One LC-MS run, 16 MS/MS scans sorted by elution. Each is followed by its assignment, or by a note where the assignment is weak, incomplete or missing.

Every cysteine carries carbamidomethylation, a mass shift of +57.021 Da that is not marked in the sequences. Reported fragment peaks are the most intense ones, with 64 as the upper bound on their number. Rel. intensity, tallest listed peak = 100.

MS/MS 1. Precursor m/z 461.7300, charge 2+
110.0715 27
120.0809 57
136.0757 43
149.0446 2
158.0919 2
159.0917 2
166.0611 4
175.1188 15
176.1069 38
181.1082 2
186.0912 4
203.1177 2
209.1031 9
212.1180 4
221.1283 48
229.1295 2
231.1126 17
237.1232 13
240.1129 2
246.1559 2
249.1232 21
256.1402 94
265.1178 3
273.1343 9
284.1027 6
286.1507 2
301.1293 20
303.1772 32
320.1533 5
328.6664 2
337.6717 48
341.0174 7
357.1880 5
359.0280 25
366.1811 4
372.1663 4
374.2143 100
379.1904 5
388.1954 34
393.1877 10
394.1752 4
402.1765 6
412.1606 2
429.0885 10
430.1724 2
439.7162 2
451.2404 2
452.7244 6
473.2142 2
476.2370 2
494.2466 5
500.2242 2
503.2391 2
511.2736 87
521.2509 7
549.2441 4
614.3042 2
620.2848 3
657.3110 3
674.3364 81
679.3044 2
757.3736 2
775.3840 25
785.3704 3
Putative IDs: {"FTYHAGAR": "near certain, 99%"}
Molecular formula: C42H59N13O11
Protein match: Glutamate dehydrogenase (gdhA, C6EVR5)
Location: 292-299
Residues the ladder does not order: none
Peak annotations: 175.1188 = y1+, 246.1559 = y2+, 303.1772 = y3+, 374.2143 = y4+, 511.2736 = y5+, 256.1402 = y5++, 674.3364 = y6+, 337.6717 = y6++, 775.3840 = y7+, 388.1954 = y7++, 249.1232 = b2+, 549.2441 = b4+, 620.2848 = b5+, 158.0919 = y1-NH3+, 229.1295 = y2-NH3+, 286.1507 = y3-NH3+, 357.1880 = y4-NH3+, 494.2466 = y5-NH3+, 657.3110 = y6-NH3+, 757.3736 = y7-H2O+, 379.1904 = y7-H2O++, 231.1126 = b2-H2O+, 394.1752 = b3-H2O+, 221.1283 = a2+, 521.2509 = a4+, 452.7244 = p-H2O++, 181.1082 = HA-CO internal, 209.1031 = HA internal, 237.1232 = TY-CO internal, 265.1178 = TY internal, 273.1343 = YH-CO internal, 301.1293 = YH internal, 372.1663 = YHA internal, 402.1765 = TYH internal, 473.2142 = TYHA internal, 110.0715 = H immonium, 120.0809 = F immonium, 136.0757 = Y immonium

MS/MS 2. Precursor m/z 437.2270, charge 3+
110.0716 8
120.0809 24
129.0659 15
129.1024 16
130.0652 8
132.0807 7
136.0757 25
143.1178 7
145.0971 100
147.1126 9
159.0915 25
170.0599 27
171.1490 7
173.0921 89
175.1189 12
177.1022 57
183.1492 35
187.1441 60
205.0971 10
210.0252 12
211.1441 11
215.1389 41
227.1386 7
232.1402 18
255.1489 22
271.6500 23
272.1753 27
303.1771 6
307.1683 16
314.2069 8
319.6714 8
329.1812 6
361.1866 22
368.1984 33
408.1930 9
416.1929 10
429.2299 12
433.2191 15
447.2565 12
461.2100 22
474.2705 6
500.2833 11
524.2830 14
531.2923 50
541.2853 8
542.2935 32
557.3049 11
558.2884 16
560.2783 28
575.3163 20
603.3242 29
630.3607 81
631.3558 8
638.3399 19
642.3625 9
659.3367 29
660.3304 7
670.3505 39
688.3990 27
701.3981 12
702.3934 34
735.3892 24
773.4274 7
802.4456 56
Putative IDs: {"PLYSNPPTHGAR": "likely, 80%", "anything else": "long shot, 20%"}
Peak annotations: 175.1189 = y1+, 303.1771 = y3+, 541.2853 = y5+, 638.3399 = y6+, 319.6714 = y6++, 735.3892 = y7+, 368.1984 = y7++, 211.1441 = b2+, 183.1492 = a2+, 110.0716 = H immonium, 136.0757 = Y immonium

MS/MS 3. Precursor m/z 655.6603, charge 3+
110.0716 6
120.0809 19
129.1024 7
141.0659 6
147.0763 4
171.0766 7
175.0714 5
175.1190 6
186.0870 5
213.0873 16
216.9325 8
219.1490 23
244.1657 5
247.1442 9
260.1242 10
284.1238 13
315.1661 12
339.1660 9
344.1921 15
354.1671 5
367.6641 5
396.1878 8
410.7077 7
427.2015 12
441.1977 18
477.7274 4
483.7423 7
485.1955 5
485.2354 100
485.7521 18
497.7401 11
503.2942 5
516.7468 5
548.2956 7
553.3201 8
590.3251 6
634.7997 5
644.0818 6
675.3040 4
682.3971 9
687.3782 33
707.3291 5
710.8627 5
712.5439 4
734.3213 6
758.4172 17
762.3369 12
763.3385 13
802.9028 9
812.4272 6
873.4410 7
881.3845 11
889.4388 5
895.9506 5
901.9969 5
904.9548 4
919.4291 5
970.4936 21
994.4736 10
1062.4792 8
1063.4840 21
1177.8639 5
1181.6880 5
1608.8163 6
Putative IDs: {"SSPTHSHFLPDAPSGK[GG]GK isolated at M+1": "very likely, 95%", "SSPTHSHFLPDAPSGKGK[GG] isolated at M+1": "long shot, 5%"}
Too few site-determining ions to place the modification firmly.
Molecular formula: C85H130N26O28
Protein match: Arrestin-like N-terminal domain-containing protein (A0A0F7SUH4)
Location: 127-144
Residues the ladder does not order: P3-H7, G15-K18
Peak annotations, assuming the first: 503.2942 = y4+, 590.3251 = y5+, 687.3782 = y6+, 344.1921 = y6++, 758.4172 = y7+, 873.4410 = y8+, 970.4936 = y9+, 485.7521 = y9++, 175.0714 = b2+, 734.3213 = b7+, 367.6641 = b7++, 881.3845 = b8+, 441.1977 = b8++, 994.4736 = b9+, 497.7401 = b9++, 129.1024 = y1-H2O+, 147.0763 = a2+, 284.1238 = PDA internal, 707.3291 = PTHSHF internal, 110.0716 = H immonium, 120.0809 = F immonium

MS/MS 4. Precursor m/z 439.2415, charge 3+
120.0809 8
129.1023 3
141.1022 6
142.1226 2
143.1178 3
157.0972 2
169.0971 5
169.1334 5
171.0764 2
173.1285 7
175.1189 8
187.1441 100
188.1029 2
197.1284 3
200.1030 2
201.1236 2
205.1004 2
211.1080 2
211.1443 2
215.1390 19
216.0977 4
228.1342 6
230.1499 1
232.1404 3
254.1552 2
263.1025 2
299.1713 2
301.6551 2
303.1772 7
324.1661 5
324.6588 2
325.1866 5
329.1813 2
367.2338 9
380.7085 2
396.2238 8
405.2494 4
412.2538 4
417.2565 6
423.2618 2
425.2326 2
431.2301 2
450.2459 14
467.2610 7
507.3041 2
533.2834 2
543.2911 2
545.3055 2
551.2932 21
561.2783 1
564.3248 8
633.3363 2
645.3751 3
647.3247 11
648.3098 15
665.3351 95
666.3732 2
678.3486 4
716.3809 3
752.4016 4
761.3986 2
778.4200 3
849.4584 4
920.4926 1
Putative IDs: {"APVQAPSTFK[GG]R": "very likely, 90%"}
Molecular formula: C58H94N18O17
Protein match: Ribosomal protein (A0A0F7SLH7)
Location: 16-26
Residues the ladder does not order: A1-P2, V3-Q4, P6-F9
Peak annotations: 175.1189 = y1+, 417.2565 = y2+, 849.4584 = y6+, 425.2326 = y6++, 920.4926 = y7+, 169.0971 = b2+, 396.2238 = b4+, 467.2610 = b5+, 633.3363 = b7-H2O+, 141.1022 = a2+, 120.0809 = F immonium

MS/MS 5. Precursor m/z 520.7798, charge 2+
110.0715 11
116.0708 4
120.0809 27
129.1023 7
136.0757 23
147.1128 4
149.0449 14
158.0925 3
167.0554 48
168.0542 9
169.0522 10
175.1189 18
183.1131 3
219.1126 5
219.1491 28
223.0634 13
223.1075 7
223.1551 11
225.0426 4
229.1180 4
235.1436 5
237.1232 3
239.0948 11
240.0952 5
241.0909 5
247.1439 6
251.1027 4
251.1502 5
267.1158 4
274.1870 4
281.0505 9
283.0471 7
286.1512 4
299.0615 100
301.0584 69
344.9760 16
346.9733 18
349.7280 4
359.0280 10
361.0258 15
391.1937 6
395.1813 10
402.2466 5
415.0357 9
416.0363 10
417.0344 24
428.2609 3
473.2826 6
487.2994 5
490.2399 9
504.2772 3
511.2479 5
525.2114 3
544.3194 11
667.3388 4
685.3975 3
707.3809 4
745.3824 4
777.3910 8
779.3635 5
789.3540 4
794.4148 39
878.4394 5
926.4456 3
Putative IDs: {"FVSYAAGAVR": "near certain, 99%"}
Molecular formula: C48H73N13O13
Protein match: Transketolase (A0A0F7SRS6)
Location: 443-452
Residues the ladder does not order: F1-V2, G7-A8
Peak annotations: 175.1189 = y1+, 274.1870 = y2+, 402.2466 = y4+, 473.2826 = y5+, 544.3194 = y6+, 707.3809 = y7+, 794.4148 = y8+, 247.1439 = b2+, 158.0925 = y1-NH3+, 777.3910 = y8-NH3+, 219.1491 = a2+, 120.0809 = F immonium, 136.0757 = Y immonium

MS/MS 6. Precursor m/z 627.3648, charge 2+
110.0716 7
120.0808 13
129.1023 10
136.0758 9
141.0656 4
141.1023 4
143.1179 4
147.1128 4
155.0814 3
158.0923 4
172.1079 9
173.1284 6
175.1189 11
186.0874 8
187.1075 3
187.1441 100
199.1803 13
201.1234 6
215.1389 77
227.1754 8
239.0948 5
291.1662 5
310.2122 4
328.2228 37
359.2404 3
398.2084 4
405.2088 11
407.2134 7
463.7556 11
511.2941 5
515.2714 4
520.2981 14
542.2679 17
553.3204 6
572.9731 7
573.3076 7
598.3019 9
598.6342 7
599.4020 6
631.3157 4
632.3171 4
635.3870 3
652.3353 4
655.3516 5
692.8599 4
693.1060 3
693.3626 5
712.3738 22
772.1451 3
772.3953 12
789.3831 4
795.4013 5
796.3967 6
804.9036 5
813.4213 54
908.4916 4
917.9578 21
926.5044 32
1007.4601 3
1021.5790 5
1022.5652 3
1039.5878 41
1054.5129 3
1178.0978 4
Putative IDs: {"TILLTGLHNSGK": "near certain, 99%"}
Molecular formula: C55H96N16O17
Protein match: Sulfate adenylyltransferase (MET3, A0A0F7SWR0)
Location: 399-410
Residues the ladder does not order: T1-I2, S10-G11
Peak annotations: 147.1128 = y1+, 291.1662 = y3+, 405.2088 = y4+, 542.2679 = y5+, 655.3516 = y6+, 712.3738 = y7+, 813.4213 = y8+, 407.2134 = y8++, 926.5044 = y9+, 463.7556 = y9++, 1039.5878 = y10+, 520.2981 = y10++, 215.1389 = b2+, 328.2228 = b3+, 129.1023 = y1-H2O+, 187.1075 = y2-NH3+, 796.3967 = y8-NH3+, 398.2084 = y8-H2O++, 908.4916 = y9-H2O+, 1021.5790 = y10-H2O+, 1022.5652 = y10-NH3+, 511.2941 = y10-H2O++, 310.2122 = b3-H2O+, 187.1441 = a2+, 199.1803 = IL-CO internal, 227.1754 = IL internal, 110.0716 = H immonium

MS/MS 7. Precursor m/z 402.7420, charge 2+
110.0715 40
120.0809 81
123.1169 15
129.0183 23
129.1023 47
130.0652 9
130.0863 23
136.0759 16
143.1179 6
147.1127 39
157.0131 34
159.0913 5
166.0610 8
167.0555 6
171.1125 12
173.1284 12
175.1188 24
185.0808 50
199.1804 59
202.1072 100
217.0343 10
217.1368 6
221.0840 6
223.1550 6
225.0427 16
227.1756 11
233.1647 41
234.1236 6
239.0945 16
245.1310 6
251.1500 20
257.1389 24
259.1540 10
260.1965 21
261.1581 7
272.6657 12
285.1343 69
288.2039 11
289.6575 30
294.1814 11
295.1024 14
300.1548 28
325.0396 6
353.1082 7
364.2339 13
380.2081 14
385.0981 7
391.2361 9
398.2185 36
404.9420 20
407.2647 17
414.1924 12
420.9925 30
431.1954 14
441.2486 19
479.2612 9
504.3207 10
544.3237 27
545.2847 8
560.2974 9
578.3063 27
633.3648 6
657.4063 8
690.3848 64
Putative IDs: {"IGELMLK isolated at M+1": "near certain, 99%"}
Molecular formula: C36H66N8O10S
Protein match: Succinate--CoA ligase [ADP-forming] subunit alpha, mitochondrial (A0A0F7SM56)
Location: 316-322
Residues the ladder does not order: none
Peak annotations: 147.1127 = y1+, 260.1965 = y2+, 391.2361 = y3+, 504.3207 = y4+, 633.3648 = y5+, 690.3848 = y6+, 171.1125 = b2+, 300.1548 = b3+, 129.1023 = y1-H2O+, 130.0863 = y1-NH3+, 143.1179 = a2+

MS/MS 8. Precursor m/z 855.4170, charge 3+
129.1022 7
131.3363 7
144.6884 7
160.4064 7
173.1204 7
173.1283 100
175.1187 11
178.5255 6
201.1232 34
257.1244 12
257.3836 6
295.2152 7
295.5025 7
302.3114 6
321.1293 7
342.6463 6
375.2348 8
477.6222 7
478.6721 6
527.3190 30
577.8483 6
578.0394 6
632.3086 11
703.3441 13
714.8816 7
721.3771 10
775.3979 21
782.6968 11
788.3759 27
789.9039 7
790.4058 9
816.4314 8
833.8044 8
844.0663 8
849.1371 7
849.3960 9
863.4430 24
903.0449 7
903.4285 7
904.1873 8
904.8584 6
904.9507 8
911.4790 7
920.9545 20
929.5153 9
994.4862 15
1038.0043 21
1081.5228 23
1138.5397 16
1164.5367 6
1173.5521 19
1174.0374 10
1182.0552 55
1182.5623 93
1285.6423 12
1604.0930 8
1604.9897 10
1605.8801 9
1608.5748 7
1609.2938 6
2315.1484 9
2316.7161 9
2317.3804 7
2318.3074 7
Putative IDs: {"TVSNSSFDFHRPGSDIIAGQNTGR isolated at M+1": "near certain, 99%"}
Molecular formula: C108H167N35O38
Protein match: Ca-transporting atpase (A0A0F7SI07)
Location: 71-94
Residues the ladder does not order: T1-V2, P12-D15, G19-G23
Peak annotations: 175.1187 = y1+, 632.3086 = y6+, 703.3441 = y7+, 816.4314 = y8+, 929.5153 = y9+, 1285.6423 = y13+, 721.3771 = y14++, 789.9039 = y15++, 863.4430 = y16++, 920.9545 = y17++, 994.4862 = y18++, 1038.0043 = y19++, 1081.5228 = y20++, 1138.5397 = y21++, 1182.0552 = y22++, 788.3759 = y22+++, 201.1232 = b2+, 1173.5521 = y22-NH3++, 173.1283 = a2+, 849.3960 = p-NH3+++, 257.1244 = AGQ internal, 790.4058 = y15++ isotope, 1182.5623 = y22++ isotope

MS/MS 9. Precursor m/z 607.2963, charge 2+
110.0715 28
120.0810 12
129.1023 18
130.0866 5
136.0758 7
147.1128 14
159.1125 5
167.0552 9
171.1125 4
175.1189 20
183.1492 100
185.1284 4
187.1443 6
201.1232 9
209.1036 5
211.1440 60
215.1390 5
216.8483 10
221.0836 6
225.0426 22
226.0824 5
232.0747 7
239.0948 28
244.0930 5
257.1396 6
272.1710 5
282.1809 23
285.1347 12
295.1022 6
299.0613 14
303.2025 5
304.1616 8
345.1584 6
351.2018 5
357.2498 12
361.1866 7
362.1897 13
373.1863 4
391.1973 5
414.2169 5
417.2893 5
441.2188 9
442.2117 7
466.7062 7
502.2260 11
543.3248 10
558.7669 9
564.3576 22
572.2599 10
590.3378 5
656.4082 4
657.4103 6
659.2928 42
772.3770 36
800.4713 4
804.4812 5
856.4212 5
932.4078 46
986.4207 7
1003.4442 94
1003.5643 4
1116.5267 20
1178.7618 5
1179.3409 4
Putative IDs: {"PLACLSMHER": "near certain, 99%"}
Molecular formula: C50H84N16O15S2
Protein match: Manganese superoxide dismutase (A0A0F7SM69)
Location: 264-273
Residues the ladder does not order: none
Peak annotations: 175.1189 = y1+, 304.1616 = y2+, 441.2188 = y3+, 572.2599 = y4+, 659.2928 = y5+, 772.3770 = y6+, 932.4078 = y7+, 466.7062 = y7++, 1003.4442 = y8+, 502.2260 = y8++, 1116.5267 = y9+, 558.7669 = y9++, 211.1440 = b2+, 282.1809 = b3+, 442.2117 = b4+, 986.4207 = y8-NH3+, 183.1492 = a2+, 414.2169 = a4+, 185.1284 = LA internal, 201.1232 = LS internal, 232.0747 = AC internal, 345.1584 = LAC internal, 110.0715 = H immonium

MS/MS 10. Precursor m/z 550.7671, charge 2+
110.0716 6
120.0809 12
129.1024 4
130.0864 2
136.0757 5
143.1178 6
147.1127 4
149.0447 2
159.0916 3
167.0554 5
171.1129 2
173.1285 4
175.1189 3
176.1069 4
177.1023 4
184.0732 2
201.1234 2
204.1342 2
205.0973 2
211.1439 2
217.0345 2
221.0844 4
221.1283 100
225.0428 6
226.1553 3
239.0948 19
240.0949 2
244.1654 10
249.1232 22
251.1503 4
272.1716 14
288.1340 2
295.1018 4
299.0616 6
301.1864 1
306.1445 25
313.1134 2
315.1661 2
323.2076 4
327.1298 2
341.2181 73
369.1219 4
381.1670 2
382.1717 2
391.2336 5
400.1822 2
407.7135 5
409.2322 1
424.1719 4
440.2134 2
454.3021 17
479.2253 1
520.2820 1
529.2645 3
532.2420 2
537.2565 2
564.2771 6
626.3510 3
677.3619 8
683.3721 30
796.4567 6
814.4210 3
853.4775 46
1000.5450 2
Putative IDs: {"[Carbamyl]-GWHLYEPR": "long shot, 30%", "anything else": "likely, 70%"}
Peak annotations: 175.1189 = y1+, 272.1716 = y2+, 564.2771 = y4+, 677.3619 = y5+, 814.4210 = y6+, 407.7135 = y6++, 424.1719 = b3+, 537.2565 = b4+, 110.0716 = H immonium, 136.0757 = Y immonium, 159.0916 = W immonium

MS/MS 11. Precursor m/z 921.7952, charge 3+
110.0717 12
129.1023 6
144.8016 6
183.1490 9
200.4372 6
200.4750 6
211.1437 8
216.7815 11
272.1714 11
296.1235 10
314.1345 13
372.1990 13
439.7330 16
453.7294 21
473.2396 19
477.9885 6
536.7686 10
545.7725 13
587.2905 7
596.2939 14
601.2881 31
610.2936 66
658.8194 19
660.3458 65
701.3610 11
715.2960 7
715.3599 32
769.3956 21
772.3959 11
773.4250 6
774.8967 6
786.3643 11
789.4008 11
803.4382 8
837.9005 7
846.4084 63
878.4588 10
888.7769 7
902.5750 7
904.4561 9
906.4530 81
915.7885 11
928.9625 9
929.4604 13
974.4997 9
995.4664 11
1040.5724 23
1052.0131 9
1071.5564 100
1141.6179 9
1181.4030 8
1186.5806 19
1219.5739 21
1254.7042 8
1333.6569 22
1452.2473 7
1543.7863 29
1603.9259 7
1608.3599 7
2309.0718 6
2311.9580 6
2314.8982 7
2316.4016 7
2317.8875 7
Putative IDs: {"SQRPATQHPSEPIFDPSNIPYQPR isolated at M+1": "near certain, 99%"}
Molecular formula: C122H184N36O38
Protein match: Ubiquitin system component Cue (A0A0F7SG39)
Location: 101-124
Residues the ladder does not order: S1-R3, P4-Q7, P9-S10, S17-N18, P20-Q22, P23-R24
Peak annotations: 272.1714 = y2+, 660.3458 = y5+, 773.4250 = y6+, 974.4997 = y8+, 1071.5564 = y9+, 1186.5806 = y10+, 1333.6569 = y11+, 1543.7863 = y13+, 772.3959 = y13++, 928.9625 = y16++, 372.1990 = b3+, 769.3956 = b7+, 906.4530 = b8+, 453.7294 = b8++, 545.7725 = b10++, 1219.5739 = b11+, 610.2936 = b11++, 658.8194 = b12++, 715.3599 = b13++, 846.4084 = b15++, 995.4664 = b18++, 1052.0131 = b19++, 536.7686 = b10-H2O++, 601.2881 = b11-H2O++, 837.9005 = b15-NH3++, 878.4588 = a8+, 915.7885 = p-NH3+++, 183.1490 = PI-CO internal, 211.1437 = PI internal, 296.1235 = PSE-H2O internal, 314.1345 = PSE internal, 473.2396 = PIFD internal, 110.0717 = H immonium, 929.4604 = y16++ isotope

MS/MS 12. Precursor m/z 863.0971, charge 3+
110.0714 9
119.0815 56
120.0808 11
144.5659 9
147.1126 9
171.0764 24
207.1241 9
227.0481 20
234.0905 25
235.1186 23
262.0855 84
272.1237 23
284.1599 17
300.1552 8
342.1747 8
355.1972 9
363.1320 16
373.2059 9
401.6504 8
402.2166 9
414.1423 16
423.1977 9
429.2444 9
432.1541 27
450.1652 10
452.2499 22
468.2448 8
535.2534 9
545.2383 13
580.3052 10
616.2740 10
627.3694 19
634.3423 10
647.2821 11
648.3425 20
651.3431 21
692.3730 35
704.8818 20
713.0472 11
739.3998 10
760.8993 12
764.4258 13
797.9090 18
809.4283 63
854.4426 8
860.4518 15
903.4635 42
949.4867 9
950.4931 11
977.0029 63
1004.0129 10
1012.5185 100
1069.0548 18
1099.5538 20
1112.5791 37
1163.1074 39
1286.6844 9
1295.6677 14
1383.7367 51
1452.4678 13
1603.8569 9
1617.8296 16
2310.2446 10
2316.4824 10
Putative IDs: {"TCTSLAFSTPHPGQSHLLAQGFTK isolated at M+1": "near certain, 99%"}
Molecular formula: C114H176N32O35S
Protein match: Uncharacterized conserved protein, contains WD40 repeats (A0A0F7SMI6)
Location: 108-131
Residues the ladder does not order: T1-C2, S8-T9, G13-L17, G21-T23
Peak annotations: 147.1126 = y1+, 452.2499 = y4+, 580.3052 = y5+, 651.3431 = y6+, 764.4258 = y7+, 1286.6844 = y12+, 1383.7367 = y13+, 692.3730 = y13++, 760.8993 = y14++, 1617.8296 = y15+, 809.4283 = y15++, 903.4635 = y17++, 977.0029 = y18++, 1012.5185 = y19++, 1069.0548 = y20++, 1112.5791 = y21++, 1163.1074 = y22++, 262.0855 = b2+, 363.1320 = b3+, 450.1652 = b4+, 1004.0129 = y19-NH3++, 432.1541 = b4-H2O+, 545.2383 = b5-H2O+, 616.2740 = b6-H2O+, 234.0905 = a2+, 207.1241 = PH-CO internal, 235.1186 = PH internal, 373.2059 = TSLA internal, 423.1977 = STPH internal, 110.0714 = H immonium, 120.0808 = F immonium

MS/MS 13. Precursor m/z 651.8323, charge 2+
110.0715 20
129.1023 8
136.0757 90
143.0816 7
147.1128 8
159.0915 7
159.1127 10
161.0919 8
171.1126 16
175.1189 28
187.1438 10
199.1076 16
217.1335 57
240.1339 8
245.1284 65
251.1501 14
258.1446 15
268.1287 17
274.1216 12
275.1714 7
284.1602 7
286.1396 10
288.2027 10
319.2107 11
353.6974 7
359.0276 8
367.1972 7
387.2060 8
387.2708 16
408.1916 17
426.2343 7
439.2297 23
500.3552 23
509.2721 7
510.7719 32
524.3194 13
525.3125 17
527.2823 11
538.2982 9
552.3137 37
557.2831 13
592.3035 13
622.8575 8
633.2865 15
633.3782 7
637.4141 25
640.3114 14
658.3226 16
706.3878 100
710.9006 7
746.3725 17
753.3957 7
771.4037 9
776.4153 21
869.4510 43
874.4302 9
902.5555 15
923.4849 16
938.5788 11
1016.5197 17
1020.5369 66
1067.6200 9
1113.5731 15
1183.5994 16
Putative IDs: {"STPFYPASYIR isolated at M+1": "near certain, 99%"}
Molecular formula: C62H88N14O17
Protein match: Predicted nucleolar protein involved in ribosome biogenesis (A0A0F7SHQ1)
Location: 173-183
Residues the ladder does not order: S1-T2, P6-A7, S8-Y9
Peak annotations: 175.1189 = y1+, 288.2027 = y2+, 538.2982 = y4+, 706.3878 = y6+, 353.6974 = y6++, 869.4510 = y7+, 1016.5197 = y8+, 1113.5731 = y9+, 286.1396 = b3+, 592.3035 = y5-NH3+, 268.1287 = b3-H2O+, 161.0919 = a2+, 258.1446 = a3+, 408.1916 = PFY internal, 136.0757 = Y immonium

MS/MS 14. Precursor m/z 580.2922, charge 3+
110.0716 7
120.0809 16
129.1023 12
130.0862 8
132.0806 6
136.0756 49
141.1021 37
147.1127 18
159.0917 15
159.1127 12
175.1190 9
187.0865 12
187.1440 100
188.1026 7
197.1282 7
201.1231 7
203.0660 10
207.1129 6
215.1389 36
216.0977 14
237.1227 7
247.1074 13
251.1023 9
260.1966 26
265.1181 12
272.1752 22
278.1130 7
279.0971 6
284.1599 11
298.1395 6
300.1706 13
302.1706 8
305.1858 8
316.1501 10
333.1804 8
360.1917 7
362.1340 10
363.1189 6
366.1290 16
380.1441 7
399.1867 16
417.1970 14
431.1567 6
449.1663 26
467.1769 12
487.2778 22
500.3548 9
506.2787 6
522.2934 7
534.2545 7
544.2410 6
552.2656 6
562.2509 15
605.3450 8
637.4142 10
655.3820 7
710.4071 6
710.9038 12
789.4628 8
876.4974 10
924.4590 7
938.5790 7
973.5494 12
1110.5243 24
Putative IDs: {"LWNTLGECK[GG]FDIK isolated at M+1": "very likely, 85%", "anything else": "long shot, 15%"}
Molecular formula: C78H120N20O23S
Protein match: G protein beta subunit-like protein (A0A0F7SLI5)
Location: 160-172
Residues the ladder does not order: L1-W2, N3-L5, G6-E7, C8-K9, F10-D11
Peak annotations: 147.1127 = y1+, 260.1966 = y2+, 522.2934 = y4+, 924.4590 = y6+, 1110.5243 = y8+, 300.1706 = b2+, 129.1023 = y1-H2O+, 130.0862 = y1-NH3+, 272.1752 = a2+, 120.0809 = F immonium, 159.0917 = W immonium

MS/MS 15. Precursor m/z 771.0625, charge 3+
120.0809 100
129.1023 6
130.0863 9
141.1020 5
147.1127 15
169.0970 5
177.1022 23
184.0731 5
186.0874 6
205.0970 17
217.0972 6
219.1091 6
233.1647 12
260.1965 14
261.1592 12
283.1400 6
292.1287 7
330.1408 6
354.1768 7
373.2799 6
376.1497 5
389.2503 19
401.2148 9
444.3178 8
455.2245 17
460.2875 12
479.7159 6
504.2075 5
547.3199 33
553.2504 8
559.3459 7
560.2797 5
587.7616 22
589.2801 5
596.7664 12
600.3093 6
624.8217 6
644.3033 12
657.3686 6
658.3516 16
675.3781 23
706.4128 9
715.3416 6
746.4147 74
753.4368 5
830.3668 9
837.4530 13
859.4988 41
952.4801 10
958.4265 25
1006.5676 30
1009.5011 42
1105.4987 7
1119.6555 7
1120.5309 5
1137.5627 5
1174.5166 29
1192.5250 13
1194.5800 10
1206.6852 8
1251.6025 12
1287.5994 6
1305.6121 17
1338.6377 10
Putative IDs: {"APGQTPYDQFSLFLAQSAK[GG]K": "near certain, 98%"}
Molecular formula: C105H159N27O32
Protein match: Small ribosomal subunit protein uS5 (rps2, Q9C1U8)
Location: 241-260
Residues the ladder does not order: A1-P2, G3-Q4, P6-Y7
Peak annotations: 147.1127 = y1+, 389.2503 = y2+, 460.2875 = y3+, 547.3199 = y4+, 675.3781 = y5+, 746.4147 = y6+, 859.4988 = y7+, 1006.5676 = y8+, 1119.6555 = y9+, 1206.6852 = y10+, 169.0970 = b2+, 354.1768 = b4+, 455.2245 = b5+, 715.3416 = b7+, 830.3668 = b8+, 958.4265 = b9+, 1105.4987 = b10+, 1192.5250 = b11+, 1305.6121 = b12+, 129.1023 = y1-H2O+, 130.0863 = y1-NH3+, 657.3686 = y5-H2O+, 658.3516 = y5-NH3+, 1174.5166 = b11-H2O+, 1287.5994 = b12-H2O+, 141.1020 = a2+, 186.0874 = GQ internal, 233.1647 = LF-CO internal, 261.1592 = LF internal, 283.1400 = PGQ internal, 376.1497 = PYD internal, 401.2148 = SAK[GG] internal, 504.2075 = PYDQ internal, 644.3033 = PGQTPY internal, 120.0809 = F immonium

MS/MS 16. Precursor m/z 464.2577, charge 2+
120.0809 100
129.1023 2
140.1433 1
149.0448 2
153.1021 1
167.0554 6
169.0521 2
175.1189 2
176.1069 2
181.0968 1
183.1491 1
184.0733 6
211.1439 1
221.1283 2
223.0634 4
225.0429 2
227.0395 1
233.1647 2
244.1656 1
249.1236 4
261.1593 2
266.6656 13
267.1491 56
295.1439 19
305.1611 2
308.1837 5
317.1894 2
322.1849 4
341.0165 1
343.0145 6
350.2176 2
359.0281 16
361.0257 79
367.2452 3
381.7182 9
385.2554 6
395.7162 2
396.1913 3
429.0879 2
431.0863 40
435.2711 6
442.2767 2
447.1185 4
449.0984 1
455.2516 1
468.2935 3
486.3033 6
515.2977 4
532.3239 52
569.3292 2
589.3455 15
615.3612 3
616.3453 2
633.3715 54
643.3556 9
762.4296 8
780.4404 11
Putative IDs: {"FFTPLRF": "near certain, 99%"}
Molecular formula: C48H66N10O9
Protein match: 60S ribosomal protein L27 (A0A0F7SI52)
Location: 130-136
Residues the ladder does not order: none
Peak annotations: 322.1849 = y2+, 435.2711 = y3+, 532.3239 = y4+, 266.6656 = y4++, 633.3715 = y5+, 317.1894 = y5++, 780.4404 = y6+, 295.1439 = b2+, 396.1913 = b3+, 762.4296 = b6+, 381.7182 = b6++, 305.1611 = y2-NH3+, 515.2977 = y4-NH3+, 615.3612 = y5-H2O+, 616.3453 = y5-NH3+, 308.1837 = y5-H2O++, 267.1491 = a2+, 455.2516 = p-H2O++, 183.1491 = PL-CO internal, 211.1439 = PL internal, 221.1283 = FT-CO internal, 249.1236 = FT internal, 367.2452 = PLR internal, 468.2935 = TPLR internal, 120.0809 = F immonium

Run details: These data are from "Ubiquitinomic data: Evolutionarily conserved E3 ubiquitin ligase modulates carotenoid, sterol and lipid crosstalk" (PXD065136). This sample is of Phaffia rhodozyma origin. The sample: strain: CBS 6938; genotype: wild type; material: cells; time: 12 h culture; extract: K-ε-GG ubiquitin remnant peptide enrichment. Proteolysis: trypsin. Peptides were fragmented with HCD and the spectra were recorded on Q Exactive HF-X.